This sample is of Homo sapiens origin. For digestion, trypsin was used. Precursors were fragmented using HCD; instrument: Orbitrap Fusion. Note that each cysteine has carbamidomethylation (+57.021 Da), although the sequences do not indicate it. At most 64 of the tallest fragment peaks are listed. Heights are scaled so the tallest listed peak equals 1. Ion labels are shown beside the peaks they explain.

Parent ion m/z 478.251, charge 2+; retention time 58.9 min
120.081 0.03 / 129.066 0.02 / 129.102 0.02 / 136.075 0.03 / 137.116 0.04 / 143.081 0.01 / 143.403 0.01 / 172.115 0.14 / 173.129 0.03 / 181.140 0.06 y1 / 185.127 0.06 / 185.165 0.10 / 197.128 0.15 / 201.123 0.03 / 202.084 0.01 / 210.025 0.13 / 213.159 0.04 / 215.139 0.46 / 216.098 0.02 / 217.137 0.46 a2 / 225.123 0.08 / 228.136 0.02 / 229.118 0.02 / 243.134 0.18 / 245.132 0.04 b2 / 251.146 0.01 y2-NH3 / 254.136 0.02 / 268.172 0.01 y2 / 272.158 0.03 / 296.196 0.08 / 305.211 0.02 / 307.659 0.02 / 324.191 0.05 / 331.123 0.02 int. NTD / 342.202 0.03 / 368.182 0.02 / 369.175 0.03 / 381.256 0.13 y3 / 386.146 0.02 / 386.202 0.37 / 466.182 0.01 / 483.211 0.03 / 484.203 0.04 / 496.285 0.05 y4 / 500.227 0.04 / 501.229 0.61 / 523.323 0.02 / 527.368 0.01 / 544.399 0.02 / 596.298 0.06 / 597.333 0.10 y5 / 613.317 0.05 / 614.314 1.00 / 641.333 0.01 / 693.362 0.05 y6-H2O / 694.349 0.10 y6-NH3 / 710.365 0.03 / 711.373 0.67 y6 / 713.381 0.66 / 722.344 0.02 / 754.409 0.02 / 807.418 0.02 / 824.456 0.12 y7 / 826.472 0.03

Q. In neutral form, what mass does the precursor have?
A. In daltons, 954.487, from (m/z − 1.00728) × 2.

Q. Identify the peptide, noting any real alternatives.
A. MINTDLSR(+6.02)
Estimated confidence: confident, 99%

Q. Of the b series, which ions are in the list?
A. b2.

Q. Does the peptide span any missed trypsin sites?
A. None.